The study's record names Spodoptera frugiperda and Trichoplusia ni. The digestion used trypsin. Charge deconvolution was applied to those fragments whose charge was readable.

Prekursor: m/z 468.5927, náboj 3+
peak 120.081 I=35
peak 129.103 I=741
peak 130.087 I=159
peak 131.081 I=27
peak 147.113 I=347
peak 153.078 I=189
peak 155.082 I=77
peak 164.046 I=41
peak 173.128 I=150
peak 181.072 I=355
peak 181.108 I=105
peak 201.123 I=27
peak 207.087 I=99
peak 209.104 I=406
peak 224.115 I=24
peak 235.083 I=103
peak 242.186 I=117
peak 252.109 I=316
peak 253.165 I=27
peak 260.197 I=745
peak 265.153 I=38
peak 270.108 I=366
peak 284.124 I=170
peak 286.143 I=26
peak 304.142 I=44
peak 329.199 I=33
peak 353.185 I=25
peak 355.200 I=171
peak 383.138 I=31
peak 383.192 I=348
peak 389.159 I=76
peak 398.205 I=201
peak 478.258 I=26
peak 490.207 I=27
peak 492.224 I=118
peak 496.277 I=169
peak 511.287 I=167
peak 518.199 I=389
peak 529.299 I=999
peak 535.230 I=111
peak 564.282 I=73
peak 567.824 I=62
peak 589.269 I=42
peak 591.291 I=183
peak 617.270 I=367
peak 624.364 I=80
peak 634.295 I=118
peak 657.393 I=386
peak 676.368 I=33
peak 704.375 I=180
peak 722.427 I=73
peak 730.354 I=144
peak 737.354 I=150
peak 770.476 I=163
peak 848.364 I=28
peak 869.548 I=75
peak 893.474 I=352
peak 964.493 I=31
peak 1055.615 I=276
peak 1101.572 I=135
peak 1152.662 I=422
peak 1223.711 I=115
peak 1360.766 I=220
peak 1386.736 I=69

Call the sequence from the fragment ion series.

For the precursor at m/z 468.5927 in charge state 3+, the neutral mass is 1402.756 Da.

y ions, from the C-terminus, starting at water plus a proton (19.018):
y1 147.113: +128.095 = K
y2 260.197: +113.084 = L/I
y? 529.299: +269.102 = a stretch of undetermined residues
y? 657.393: +128.094 = K
y? 770.476: +113.083 = L/I
y? 869.548: +99.072 = V
y? 1055.615: +186.067 = a gap that fits W, or A + D, or E + G (order open)
y? 1152.662: +97.047 = P
y? 1223.711: +71.049 = A
Subtract the last y ion from the whole peptide (MH+): 180.05 = H with the terminal +43.01

Reading the b ions from the N-terminus, with a proton (1.007) as the start:
b1 181.072: +180.065 = H with the terminal +43.01
b2 252.109: +71.037 = A
b? 535.230: +283.121 = a gap that fits P + W (order open)
b? 634.295: +99.065 = V

These steps get as far as (+43.01)-HAP[gap 186.067]VLK[gap 269.102]LK, leaving the gaps open. Each L may be isoleucine.

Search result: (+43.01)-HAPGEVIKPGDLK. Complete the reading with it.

GE accounts for the 186.067 gap (calc. 186.064).
PGD accounts for the 269.102 gap (calc. 269.101).
Its calculated mass is 1402.757 Da, and the precursor gives 1402.756.

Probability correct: 85%
Peak identities: 129.103 [y1-H2O]; 130.087 [y1-NH3]; 147.113 [y1]; 153.078 [a1]; 155.082 [internal PG]; 181.072 [b1]; 224.115 [a2]; 242.186 [y2-H2O]; 252.109 [b2]; 260.197 [y2]; 265.153 [y5 2+]; 270.108 [internal PGD]; 284.124 [internal PGE]; 286.143 [internal GEV]; 329.199 [y6 2+]; 383.192 [internal PGEV]; 398.205 [internal KPGD]; 478.258 [b9-NH3 2+]; 496.277 [internal PGEVI]; 511.287 [y5-H2O]; 529.299 [y5]; 535.230 [b5]; 564.282 [b11-NH3 2+]; 634.295 [b6]; 657.393 [y6]; 770.476 [y7]; 869.548 [y8]; 1055.615 [y10]; 1152.662 [y11]; 1223.711 [y12]